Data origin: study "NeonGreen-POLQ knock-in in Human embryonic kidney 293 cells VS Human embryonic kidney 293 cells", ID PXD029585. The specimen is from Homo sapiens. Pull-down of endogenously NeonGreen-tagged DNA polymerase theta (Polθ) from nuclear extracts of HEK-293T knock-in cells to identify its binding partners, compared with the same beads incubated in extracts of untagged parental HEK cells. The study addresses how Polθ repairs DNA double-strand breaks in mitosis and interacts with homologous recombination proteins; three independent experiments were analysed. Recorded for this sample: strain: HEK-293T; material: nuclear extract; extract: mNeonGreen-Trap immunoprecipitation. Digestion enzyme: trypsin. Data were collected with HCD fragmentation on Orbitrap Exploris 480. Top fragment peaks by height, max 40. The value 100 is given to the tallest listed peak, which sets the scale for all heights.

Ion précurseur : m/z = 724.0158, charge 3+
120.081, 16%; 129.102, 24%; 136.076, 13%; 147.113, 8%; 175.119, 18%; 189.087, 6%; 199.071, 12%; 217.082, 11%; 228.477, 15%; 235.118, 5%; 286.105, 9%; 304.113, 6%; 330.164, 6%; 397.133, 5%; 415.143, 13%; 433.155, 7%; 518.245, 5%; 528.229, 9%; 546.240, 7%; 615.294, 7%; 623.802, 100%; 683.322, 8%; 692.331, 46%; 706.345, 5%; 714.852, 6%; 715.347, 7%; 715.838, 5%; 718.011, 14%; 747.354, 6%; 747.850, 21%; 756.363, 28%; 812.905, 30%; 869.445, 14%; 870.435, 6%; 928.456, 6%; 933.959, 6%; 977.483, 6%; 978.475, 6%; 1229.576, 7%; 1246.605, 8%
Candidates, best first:
  ESSELLQHPCTPSGERPFR, 90%
Modified residues: none
Elemental formula: C92H144N28O31S
Precursor mass error: -0.8 ppm
Backbone bonds with an ion: 8 of 18
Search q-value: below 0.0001
Measured neutral mass: 2169.026 Da
Stretches of unproven order: E1-S2, P9-F18
Peak labels:
120.081, 16% "F immonium"; 129.102, 24% "?"; 136.076, 13% "?"; 147.113, 8% "?"; 175.119, 18% "y1"; 189.087, 6% "a2"; 199.071, 12% "b2-H2O"; 217.082, 11% "b2"; 228.477, 15% "?"; 235.118, 5% "int HP"; 286.105, 9% "b3-H2O"; 304.113, 6% "b3"; 330.164, 6% "int SEL"; 397.133, 5% "?"; 415.143, 13% "b4-H2O"; 433.155, 7% "b4"; 518.245, 5% "a5"; 528.229, 9% "b5-H2O"; 546.240, 7% "b5"; 615.294, 7% "y11-NH3 2+"; 623.802, 100% "y11 2+"; 683.322, 8% "y12-H2O 2+"; 692.331, 46% "y12 2+"; 706.345, 5% "?"; 714.852, 6% "?"; 715.347, 7% "?"; 715.838, 5% "?"; 718.011, 14% "precursor-H2O 3+"; 747.354, 6% "y13-H2O 2+"; 747.850, 21% "y13-NH3 2+"; 756.363, 28% "y13 2+"; 812.905, 30% "y14 2+"; 869.445, 14% "y15 2+"; 870.435, 6% "?"; 928.456, 6% "y8-NH3"; 933.959, 6% "y16 2+"; 977.483, 6% "y17 2+"; 978.475, 6% "?"; 1229.576, 7% "y11-NH3"; 1246.605, 8% "y11"